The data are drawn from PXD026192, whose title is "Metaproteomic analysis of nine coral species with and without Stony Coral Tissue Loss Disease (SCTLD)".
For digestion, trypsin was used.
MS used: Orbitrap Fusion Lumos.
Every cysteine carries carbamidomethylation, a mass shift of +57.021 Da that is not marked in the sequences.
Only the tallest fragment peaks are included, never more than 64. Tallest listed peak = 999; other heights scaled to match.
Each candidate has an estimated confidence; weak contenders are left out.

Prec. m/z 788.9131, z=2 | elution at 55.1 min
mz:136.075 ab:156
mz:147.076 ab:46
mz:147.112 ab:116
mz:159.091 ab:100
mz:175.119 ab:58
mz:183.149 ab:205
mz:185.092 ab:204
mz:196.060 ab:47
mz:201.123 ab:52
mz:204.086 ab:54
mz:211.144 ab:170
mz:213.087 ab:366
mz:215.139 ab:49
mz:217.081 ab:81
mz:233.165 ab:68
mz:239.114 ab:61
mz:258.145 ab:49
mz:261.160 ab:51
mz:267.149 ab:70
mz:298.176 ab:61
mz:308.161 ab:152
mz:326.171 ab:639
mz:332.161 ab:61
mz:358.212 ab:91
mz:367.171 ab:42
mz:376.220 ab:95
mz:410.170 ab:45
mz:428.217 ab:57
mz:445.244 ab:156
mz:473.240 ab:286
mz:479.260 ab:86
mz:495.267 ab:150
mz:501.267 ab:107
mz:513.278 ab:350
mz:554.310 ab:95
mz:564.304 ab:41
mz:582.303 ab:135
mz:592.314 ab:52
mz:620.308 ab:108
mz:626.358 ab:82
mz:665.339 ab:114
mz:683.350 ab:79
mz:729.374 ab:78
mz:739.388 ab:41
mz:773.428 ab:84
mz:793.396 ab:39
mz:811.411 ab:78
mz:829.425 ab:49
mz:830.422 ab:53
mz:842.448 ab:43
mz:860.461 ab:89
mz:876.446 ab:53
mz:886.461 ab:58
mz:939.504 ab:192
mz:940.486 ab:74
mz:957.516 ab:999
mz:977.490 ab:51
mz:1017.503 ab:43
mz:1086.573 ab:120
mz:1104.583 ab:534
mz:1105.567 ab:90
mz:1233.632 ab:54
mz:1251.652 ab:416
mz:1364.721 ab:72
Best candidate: DPIFFPSFIHTQK (99%)
Monoisotopic mass: 1575.8086 Da | Error: +2.0 ppm | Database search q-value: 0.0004 | Neutral mass: 1575.812 Da | Residues whose order the peaks leave open: D1-P2, T11-Q12
Labelled peaks: {"957.516": "y8", "326.171": "b3", "1104.583": "y9", "1251.652": "y10", "213.087": "b2", "513.278": "y4", "473.240": "b4", "183.149": "internal PI-CO", "185.092": "a2", "939.504": "y8-H2O", "211.144": "internal PI", "445.244": "a4", "308.161": "b3-H2O", "495.267": "y4-H2O", "582.303": "internal PSFIH", "1086.573": "y9-H2O", "147.112": "y1", "620.308": "b5", "376.220": "y3", "358.212": "y3-H2O", "860.461": "y7", "479.260": "y8^2+", "773.428": "y6", "626.358": "y5", "683.350": "internal PSFIHT", "940.486": "y8-NH3", "233.165": "internal IF-CO", "239.114": "internal HT", "332.161": "internal FPS", "298.176": "a3", "1233.632": "y10-H2O", "592.314": "a5", "261.160": "internal IF", "258.145": "y2-NH3", "842.448": "y7-H2O", "367.171": "internal HTQ"}